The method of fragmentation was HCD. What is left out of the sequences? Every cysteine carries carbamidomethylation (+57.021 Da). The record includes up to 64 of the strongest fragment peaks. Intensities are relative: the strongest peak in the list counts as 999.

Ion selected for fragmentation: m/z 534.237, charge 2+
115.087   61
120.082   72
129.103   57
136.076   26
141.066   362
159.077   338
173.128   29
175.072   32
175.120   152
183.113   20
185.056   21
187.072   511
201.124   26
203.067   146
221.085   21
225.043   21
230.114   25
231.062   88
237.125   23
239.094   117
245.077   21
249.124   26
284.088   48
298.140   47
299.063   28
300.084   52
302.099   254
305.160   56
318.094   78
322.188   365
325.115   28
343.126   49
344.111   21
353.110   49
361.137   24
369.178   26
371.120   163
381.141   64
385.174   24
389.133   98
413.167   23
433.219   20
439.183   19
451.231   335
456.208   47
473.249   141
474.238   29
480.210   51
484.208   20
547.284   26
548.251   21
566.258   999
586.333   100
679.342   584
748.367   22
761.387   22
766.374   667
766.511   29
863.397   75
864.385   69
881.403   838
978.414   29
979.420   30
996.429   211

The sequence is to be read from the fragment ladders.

The 2+ precursor at m/z 534.237 corresponds to a neutral mass of 1066.459 Da.

Stepping through the y ions from the C-terminus, beginning from water plus a proton (19.018):
y1 175.120: +156.102 = R
y2 322.188: +147.068 = F
y3 451.231: +129.043 = E
y4 566.258: +115.027 = D
y5 679.342: +113.084 = L/I
y6 766.374: +87.032 = S
y7 881.403: +115.029 = D
y8 996.429: +115.026 = D
Spacing between the final y ion and MH+: 71.04 = A

b-ion ladder, read starting at the N-terminus, from a single proton (1.007):
b(n) 187.072: +186.065 = a mass that would fit W, or A + D, or E + G
b(n) 302.099: +115.027 = D
b(n) 389.133: +87.034 = S

ADDSLDEFR matches; calculated mass 1066.457 Da. The steps do not tell L from I, so the letters chosen there are not shown by the ladders.

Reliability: very strong, 99%
Peak identities:
120.082 → imm F
159.077 → a(2)
173.128 → internal-SL-CO
175.072 → internal-DS-CO
175.120 → y(1)
183.113 → internal-SL-H2O
185.056 → internal-DS-H2O
187.072 → b(2)
201.124 → internal-SL
203.067 → internal-DS
231.062 → internal-DD
245.077 → internal-DE
284.088 → b(3)-H2O
300.084 → internal-DDS-H2O
302.099 → b(3)
305.160 → y(2)-NH3
318.094 → internal-DDS
322.188 → y(2)
361.137 → a(4)
371.120 → b(4)-H2O
389.133 → b(4)
433.219 → y(3)-H2O
451.231 → y(3)
484.208 → b(5)-H2O
548.251 → y(4)-H2O
566.258 → y(4)
679.342 → y(5)
748.367 → y(6)-H2O
766.374 → y(6)
863.397 → y(7)-H2O
881.403 → y(7)
978.414 → y(8)-H2O
979.420 → y(8)-H2O M+1
996.429 → y(8)